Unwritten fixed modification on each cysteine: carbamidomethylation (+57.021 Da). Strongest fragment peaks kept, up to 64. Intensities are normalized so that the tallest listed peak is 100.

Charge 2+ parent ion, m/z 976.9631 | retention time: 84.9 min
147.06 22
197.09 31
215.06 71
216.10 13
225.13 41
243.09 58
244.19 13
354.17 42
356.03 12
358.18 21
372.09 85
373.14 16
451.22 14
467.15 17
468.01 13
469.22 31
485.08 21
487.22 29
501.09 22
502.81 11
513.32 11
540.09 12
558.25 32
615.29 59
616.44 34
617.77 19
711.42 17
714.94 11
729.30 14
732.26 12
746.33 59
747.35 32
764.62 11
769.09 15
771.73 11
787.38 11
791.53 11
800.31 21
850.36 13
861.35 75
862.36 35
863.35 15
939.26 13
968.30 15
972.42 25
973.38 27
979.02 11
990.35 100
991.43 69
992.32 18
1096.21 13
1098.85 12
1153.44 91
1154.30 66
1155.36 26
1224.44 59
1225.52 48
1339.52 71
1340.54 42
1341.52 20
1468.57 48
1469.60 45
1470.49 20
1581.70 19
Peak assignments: 147.06: y1; 215.06: a2; 225.13: b2-H2O; 243.09: b2; 354.17: b3-H2O; 372.09: b3; 373.14: b3 M+1; 467.15: b4-H2O; 469.22: y4-H2O; 485.08: b4; 487.22: y4; 558.25: y5; 615.29: y6; 729.30: b6 or y7-NH3; 746.33: y7; 747.35: y7 M+1; 791.53: y14^2+; 800.31: b7; 861.35: y8; 862.36: y8 M+1; 972.42: y9-H2O; 973.38: y9-NH3; 990.35: y9; 991.43: y9 M+1; 1153.44: y10; 1154.30: y10 M+1; 1224.44: y11; 1225.52: y11 M+1; 1339.52: y12; 1340.54: y12 M+1; 1468.57: y13; 1469.60: y13 M+1; 1581.70: y14
Match: EIELEDAYEN[Deamidated]MGAQLVK
Est. probability: 95%
Close rivals: none found
Cleavages seen: 13 of 16
Source protein: Chaperonin GroEL (groEL, D6GT67)
Position in protein: 58-74
Taxon: Filifactor alocis
Precursor neutral mass: 1951.912 Da
Residues the ladder does not order: E1-I2, Q14-V16

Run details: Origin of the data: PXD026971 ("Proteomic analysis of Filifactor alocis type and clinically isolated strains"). The biological source of the sample is Filifactor alocis. The sample: material: cells; medium: fastidious anaerobe agar; time: 3 days; extract: tryptic digest (PreOmics iST). Protease: trypsin. The peptide ions were fragmented by HCD; the mass spectrometer was Orbitrap Fusion. The fragment scans are low resolution (about ±0.5 m/z).